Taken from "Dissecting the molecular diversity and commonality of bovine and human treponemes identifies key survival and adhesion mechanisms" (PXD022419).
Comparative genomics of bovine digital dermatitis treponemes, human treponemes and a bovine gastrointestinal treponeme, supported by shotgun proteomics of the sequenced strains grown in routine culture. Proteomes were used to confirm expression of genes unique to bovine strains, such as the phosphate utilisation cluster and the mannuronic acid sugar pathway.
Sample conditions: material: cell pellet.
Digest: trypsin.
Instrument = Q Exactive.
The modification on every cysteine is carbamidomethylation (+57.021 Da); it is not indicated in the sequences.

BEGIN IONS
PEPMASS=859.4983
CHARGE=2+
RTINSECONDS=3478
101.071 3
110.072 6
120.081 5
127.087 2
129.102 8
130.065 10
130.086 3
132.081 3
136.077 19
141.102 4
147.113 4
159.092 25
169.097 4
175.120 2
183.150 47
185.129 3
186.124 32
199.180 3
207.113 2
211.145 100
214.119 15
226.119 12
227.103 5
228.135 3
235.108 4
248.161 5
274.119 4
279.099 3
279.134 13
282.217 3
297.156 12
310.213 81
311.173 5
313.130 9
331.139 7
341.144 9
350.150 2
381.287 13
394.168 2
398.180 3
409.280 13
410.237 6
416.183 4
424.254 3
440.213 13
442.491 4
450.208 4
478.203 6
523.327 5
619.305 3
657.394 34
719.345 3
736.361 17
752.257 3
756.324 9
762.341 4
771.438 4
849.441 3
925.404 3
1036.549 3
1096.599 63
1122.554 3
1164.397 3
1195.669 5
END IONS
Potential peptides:
- NVPLVVPEVNPQAITK | 99%
Modifications: none; Mass error: +2.7 ppm; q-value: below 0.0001; From protein: Aspartate-semialdehyde dehydrogenase (asd, A0AAE6M775); Position in protein: 102-117; Precursor neutral mass: 1716.982 Da
Fragment matches: 310.213: internal-VPL; 1096.599: y10; 657.394: y6; 186.124: a2; 214.119: b2; 440.213: internal-PEVN; 409.280: internal-VPLV; 297.156: internal-PQA; 129.102: y1-18; 1195.669: y11; 523.327: b5; 311.173: b3; 248.161: y2; 771.438: y7; 147.113: y1; 101.071: imm Q; 130.086: y1-17; 424.254: b4